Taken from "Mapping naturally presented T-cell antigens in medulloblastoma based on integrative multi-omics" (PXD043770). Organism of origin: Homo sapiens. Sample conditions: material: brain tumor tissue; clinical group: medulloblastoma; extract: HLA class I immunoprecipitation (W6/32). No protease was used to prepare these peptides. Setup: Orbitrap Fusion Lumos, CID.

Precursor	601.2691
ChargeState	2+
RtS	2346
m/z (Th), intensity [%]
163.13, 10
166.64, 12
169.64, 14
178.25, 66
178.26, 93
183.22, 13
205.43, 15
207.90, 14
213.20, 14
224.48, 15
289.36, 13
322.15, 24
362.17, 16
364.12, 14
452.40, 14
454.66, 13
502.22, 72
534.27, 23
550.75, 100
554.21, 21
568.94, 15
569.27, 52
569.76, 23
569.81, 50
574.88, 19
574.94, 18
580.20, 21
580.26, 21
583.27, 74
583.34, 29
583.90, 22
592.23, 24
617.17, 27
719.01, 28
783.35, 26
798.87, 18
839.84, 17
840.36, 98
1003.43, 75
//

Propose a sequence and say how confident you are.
{"TPYGGQFERM[Oxidation]": "99%"}

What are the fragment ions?
322.15 y2
783.35 y6
840.36 y7
1003.43 y8
502.22 y8^2
550.75 y9^2
362.17 b3
534.27 y4-CH4SO
580.26 y4-H2O
569.27 precursor-CH4SO^2

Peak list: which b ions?
b3.